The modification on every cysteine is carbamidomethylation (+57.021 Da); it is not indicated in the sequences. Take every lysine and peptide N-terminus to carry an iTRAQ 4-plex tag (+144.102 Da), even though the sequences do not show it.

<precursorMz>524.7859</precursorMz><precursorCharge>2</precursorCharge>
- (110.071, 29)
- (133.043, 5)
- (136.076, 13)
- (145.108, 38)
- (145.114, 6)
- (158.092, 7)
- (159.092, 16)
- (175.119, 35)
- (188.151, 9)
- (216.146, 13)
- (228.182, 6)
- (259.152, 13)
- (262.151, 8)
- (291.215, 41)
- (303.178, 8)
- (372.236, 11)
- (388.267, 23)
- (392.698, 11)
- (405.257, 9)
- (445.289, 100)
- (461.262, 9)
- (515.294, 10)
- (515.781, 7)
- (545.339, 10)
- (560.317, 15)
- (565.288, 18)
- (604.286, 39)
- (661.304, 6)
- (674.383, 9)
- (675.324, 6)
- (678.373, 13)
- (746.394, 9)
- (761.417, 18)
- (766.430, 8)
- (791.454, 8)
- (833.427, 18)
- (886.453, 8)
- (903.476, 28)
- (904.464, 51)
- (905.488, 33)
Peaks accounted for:
y1: 291.215
y2: 388.267
y3: 445.289
y4: 560.317
y5: 746.394
y6: 833.427
b1: 216.146
b2: 303.178
b4: 604.286
b5: 661.304
a1: 188.151
a3: 461.262
prec-H2O++: 515.781
immonium W: 159.092
cleaved tag: 145.108
Proposed peptide: ASWDGPK [0.99]
Mods: only the fixed ones
Matched intensity: 49%
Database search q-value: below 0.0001
Neutral mass: 1047.557 Da
Order not fixed by the main ion series: none

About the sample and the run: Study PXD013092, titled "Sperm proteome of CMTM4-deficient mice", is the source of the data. Origin (species): Mus musculus. Experimental condition: material: sperm; itraq mix: Cmtm4 knockout and wild type. The sample was digested using trypsin. The data come from Q Exactive.